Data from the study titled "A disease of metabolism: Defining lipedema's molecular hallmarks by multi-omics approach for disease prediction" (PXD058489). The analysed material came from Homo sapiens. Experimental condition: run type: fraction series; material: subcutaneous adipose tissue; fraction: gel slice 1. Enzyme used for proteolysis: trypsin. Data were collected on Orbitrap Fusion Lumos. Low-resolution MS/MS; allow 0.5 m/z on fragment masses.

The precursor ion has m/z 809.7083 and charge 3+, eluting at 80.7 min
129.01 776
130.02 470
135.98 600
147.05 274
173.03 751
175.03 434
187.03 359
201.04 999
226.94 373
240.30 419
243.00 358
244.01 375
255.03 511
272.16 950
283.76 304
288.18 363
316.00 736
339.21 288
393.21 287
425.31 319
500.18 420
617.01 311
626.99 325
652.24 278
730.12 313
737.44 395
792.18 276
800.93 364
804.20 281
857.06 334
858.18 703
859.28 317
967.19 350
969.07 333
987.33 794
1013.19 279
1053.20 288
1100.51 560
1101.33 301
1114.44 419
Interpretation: AEDSDATGHEWKLEGALSEEPR (prob. 99%)
Formula: C102H155N29O40 | Share of listed intensity explained: 35% | Cleavages seen: 6 of 21 | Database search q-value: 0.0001 | From protein: Ankyrin-1 (ANK1, P16157) | Residues: 1590-1611 | Order not shown by the fragments: A1-E2, S4-K12, E14-E20
Fragment ions:
mz,ion
175.03,y1
272.16,y2
987.33,y9
1100.51,y10
1114.44,y20(2+)
201.04,b2
316.00,b3
173.03,a2
1013.19,b10 or y18(2+)
1101.33,y10 isotope